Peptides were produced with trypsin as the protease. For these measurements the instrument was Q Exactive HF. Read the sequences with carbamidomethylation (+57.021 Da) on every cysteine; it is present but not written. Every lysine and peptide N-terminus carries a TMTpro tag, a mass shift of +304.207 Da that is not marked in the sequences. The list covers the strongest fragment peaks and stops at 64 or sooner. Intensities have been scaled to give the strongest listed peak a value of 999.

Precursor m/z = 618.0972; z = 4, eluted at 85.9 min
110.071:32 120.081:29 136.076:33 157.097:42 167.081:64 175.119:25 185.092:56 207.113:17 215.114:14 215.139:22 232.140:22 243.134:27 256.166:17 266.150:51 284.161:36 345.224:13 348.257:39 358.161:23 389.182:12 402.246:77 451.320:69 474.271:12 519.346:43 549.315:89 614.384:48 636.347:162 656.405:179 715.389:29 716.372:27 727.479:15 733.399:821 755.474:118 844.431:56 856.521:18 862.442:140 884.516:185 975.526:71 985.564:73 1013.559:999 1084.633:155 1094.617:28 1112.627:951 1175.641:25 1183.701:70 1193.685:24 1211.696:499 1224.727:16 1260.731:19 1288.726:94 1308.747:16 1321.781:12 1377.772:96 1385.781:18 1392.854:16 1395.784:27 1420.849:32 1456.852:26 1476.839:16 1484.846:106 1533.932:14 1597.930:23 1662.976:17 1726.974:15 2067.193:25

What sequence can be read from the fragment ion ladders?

Given a precursor m/z of 618.0972 and a charge of 4+, the neutral mass equals 2468.360 Da.

Take water plus a proton (19.018) as the start and read the y series from the C-terminus:
y1 175.119: +156.101 = R
y2 232.140: +57.021 = G
y3 345.224: +113.084 = L/I
y4 402.246: +57.022 = G
y5 549.315: +147.069 = F
y6 636.347: +87.032 = S
y7 733.399: +97.052 = P
y8 862.442: +129.043 = E
y9 975.526: +113.084 = L/I
The last y ion falls 1493.84 short of MH+, which corresponds to an unread stretch

b series, N-terminal end first, starting from the mass of a proton (1.007):
b2 519.346: +518.339 = a gap (could be L/I + T, after taking off the terminal +304.21, in either order)
b3 656.405: +137.059 = H
b4 755.474: +99.069 = V
b5 884.516: +129.042 = E
b6 1013.559: +129.043 = E
b7 1112.627: +99.068 = V
b8 1211.696: +99.069 = V
b9 1308.747: +97.051 = P
b10 1395.784: +87.037 = S

Joining the ladders at b 1395.784 and y 975.526: 99.06 = V

Combined: <518.339>HVEEVVPSVLEPSFGLGR. These steps give only the mass of each gap. Each L may be isoleucine.

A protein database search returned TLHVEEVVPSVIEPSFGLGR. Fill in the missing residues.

- (+304.21)-TL: calculated 518.339, observed 518.339
The peptide's calculated mass is 2468.360 Da.

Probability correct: 99%
Explained peaks: imm H 110.071, imm F 120.081, internal PS-28 157.097, internal PS-18 167.081, y(1) 175.119, internal PS 185.092, y(2)-17 215.114, internal IE-28 215.139, y(2) 232.140, internal IE 243.134, internal VPS-18 266.150, internal VPS 284.161, y(3) 345.224, internal VEE 358.161, internal PSFG 389.182, y(4) 402.246, b(2) 519.346, y(5) 549.315, y(6) 636.347, b(3) 656.405, y(7)-18 715.389, y(7)-17 716.372, a(4) 727.479, y(7) 733.399, b(4) 755.474, y(8)-18 844.431, a(5) 856.521, y(8) 862.442, b(5) 884.516, y(9) 975.526, a(6) 985.564, b(6) 1013.559, a(7) 1084.633, b(7)-18 1094.617, b(7) 1112.627, a(8) 1183.701, b(8)-18 1193.685, b(8) 1211.696, b(9) 1308.747, b(10)-18 1377.772, b(10) 1395.784, b(11)-18 1476.839